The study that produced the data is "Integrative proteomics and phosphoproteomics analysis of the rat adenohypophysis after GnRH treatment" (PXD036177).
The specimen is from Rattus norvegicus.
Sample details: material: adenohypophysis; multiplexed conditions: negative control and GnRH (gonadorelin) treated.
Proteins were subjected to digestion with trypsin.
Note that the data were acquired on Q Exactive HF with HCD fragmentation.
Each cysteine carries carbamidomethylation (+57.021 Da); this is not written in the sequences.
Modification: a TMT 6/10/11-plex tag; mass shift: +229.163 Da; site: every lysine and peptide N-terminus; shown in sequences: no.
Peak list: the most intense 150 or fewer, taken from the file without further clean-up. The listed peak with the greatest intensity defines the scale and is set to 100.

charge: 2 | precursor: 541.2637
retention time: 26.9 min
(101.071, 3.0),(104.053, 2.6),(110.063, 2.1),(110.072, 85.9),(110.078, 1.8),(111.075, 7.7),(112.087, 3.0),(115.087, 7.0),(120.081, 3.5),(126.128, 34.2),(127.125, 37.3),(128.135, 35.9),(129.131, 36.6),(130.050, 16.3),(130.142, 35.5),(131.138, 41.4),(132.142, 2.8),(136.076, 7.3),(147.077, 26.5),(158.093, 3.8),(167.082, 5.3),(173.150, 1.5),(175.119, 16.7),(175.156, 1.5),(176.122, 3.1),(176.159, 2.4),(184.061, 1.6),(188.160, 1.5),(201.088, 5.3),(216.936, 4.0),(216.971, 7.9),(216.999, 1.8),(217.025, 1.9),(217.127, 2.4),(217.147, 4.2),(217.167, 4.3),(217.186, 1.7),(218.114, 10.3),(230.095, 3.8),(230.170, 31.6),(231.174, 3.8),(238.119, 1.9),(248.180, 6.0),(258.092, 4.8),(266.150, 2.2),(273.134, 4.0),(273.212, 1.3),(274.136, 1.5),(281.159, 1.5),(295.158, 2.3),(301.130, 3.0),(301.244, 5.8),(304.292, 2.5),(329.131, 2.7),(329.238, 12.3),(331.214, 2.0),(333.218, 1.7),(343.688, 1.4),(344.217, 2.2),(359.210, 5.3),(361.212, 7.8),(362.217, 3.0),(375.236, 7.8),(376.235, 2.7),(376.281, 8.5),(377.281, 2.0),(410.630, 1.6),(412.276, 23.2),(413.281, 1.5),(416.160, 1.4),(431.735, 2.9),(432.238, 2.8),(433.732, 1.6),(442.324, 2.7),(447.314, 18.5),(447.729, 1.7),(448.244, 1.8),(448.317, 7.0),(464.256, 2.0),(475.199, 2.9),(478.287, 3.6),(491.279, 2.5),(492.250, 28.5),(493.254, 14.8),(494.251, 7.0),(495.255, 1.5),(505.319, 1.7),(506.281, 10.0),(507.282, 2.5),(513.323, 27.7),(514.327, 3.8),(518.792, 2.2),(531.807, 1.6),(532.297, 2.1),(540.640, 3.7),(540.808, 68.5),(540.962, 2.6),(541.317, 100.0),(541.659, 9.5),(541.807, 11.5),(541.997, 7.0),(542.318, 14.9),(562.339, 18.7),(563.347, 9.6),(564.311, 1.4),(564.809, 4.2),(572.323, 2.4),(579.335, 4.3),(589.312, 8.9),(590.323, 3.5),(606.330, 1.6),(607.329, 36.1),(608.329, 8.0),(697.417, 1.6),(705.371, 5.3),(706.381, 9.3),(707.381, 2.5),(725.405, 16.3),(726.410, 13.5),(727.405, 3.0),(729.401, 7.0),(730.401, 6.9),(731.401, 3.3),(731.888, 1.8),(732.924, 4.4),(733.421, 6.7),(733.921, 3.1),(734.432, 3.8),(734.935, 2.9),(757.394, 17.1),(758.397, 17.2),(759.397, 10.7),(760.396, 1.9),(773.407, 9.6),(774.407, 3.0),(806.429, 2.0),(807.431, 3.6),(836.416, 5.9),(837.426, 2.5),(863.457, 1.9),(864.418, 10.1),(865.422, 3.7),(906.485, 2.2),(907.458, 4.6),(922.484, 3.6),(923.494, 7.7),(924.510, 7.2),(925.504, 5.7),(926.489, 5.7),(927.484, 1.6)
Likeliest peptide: EFTPCAQ 0.90
Chemical formula: C44[13C]4H73N10[15N]O15S
Calculated mass: 1080.5113 Da
Mass error: +1.4 ppm
Cleavages seen: 5 of 6
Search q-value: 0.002
Precursor neutral mass: 1080.513 Da
Order taken from the database: P4-C5
Labelled peaks: [(101.071, "imm. Q"), (120.081, "imm. F"), (126.128, "reporter"), (127.125, "reporter"), (128.135, "reporter"), (129.131, "reporter"), (130.142, "reporter"), (131.138, "reporter"), (132.142, "reporter 13C"), (147.077, "y1+"), (201.088, "y2-NH3+"), (218.114, "y2+"), (230.170, "tag ion"), (231.174, "tag ion 13C"), (331.214, "a1+"), (359.210, "b1+"), (475.199, "y4+"), (478.287, "a2+"), (506.281, "b2+"), (507.282, "b2+ 13C"), (579.335, "a3+"), (589.312, "b3-H2O+"), (607.329, "b3+"), (608.329, "b3+ 13C"), (836.416, "a5+"), (837.426, "a5+ 13C"), (864.418, "b5+"), (865.422, "b5+ 13C")]